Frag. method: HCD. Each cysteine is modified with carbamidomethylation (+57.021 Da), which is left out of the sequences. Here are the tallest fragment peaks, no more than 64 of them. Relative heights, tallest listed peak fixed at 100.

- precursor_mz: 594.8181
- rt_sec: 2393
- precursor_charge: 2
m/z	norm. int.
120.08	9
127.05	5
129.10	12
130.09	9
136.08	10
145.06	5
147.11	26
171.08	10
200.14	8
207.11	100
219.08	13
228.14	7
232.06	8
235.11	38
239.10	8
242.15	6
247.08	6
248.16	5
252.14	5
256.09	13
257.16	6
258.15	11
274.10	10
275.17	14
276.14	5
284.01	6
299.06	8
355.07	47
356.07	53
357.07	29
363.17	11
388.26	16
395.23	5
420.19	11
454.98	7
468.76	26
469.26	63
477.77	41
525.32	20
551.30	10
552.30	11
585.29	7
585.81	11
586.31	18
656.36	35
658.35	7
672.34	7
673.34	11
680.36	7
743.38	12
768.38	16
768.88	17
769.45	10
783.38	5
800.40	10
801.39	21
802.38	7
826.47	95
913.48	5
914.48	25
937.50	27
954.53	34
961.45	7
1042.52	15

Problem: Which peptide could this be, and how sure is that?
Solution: SFQGLMHLQK
Estimated confidence: near certain

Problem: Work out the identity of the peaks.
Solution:
m/z 147.11: y1+
m/z 275.17: y2+
m/z 388.26: y3+
m/z 525.32: y4+
m/z 656.36: y5+
m/z 769.45: y6+
m/z 826.47: y7+
m/z 954.53: y8+
m/z 477.77: y8++
m/z 551.30: y9++
m/z 235.11: b2+
m/z 363.17: b3+
m/z 420.19: b4+
m/z 1042.52: b9+
m/z 129.10: y1-H2O+
m/z 130.09: y1-NH3+
m/z 257.16: y2-H2O+
m/z 258.15: y2-NH3+
m/z 937.50: y8-NH3+
m/z 469.26: y8-NH3++
m/z 207.11: a2+
m/z 585.81: precursor-H2O++
m/z 586.31: precursor-NH3++
m/z 242.15: LQ internal
m/z 276.14: FQ internal
m/z 120.08: imm. F